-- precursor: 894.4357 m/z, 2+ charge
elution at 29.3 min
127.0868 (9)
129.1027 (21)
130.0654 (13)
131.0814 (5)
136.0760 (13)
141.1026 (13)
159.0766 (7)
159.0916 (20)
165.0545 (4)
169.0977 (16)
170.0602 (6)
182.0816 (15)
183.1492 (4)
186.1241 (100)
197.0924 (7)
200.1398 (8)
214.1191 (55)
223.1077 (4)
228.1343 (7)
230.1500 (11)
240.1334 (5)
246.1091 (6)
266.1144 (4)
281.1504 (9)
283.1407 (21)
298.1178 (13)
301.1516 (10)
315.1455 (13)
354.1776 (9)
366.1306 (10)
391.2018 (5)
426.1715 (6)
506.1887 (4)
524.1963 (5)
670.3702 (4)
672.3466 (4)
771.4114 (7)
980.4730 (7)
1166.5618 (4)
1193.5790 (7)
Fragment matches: 182.0816 [y1] | 281.1504 [y2] | 214.1191 [b2] | 301.1516 [b3] | 1193.5790 [b11] | 391.2018 [y3-H2O] | 197.0924 [b2-NH3] | 283.1407 [b3-H2O] | 354.1776 [b4-H2O] | 186.1241 [a2] | 131.0814 [int SA-CO] | 159.0766 [int SA] | 200.1398 [int QV-CO] | 228.1343 [int QV] | 230.1500 [int TK] | 246.1091 [int SAS] | 315.1455 [int QW] | 366.1306 [int SYD] | 136.0760 [Imm-Y] | 159.0916 [Imm-W]
Candidate peptides:
  NVSASYDVTKQWQVY, 90%
Chemical formula: C81H118N20O26; Theoretical neutral mass: 1786.8526 Da; Matched intensity: 69%; Protein: Putative Vitamin B12 transporter BtuB (NITMOv2_1830, A0A0K2GBC1); Position in protein: 628-642; Protein's organism: Nitrospira moscoviensis; Precursor neutral mass: 1786.857 Da; Order taken from the database: N1-V2, A4-Q11, W12-Q13

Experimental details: Organism of origin: Nitrospira moscoviensis. Experimental condition: strain: M-1; genome: NZ_CP011801.1; material: cells; medium: NOB mineral salts medium with nitrite; setting: membrane bioreactor, steady state; extract: membrane protein fraction (DDM solubilised). Digest: chymotrypsin. The instrument in this experiment was Q Exactive.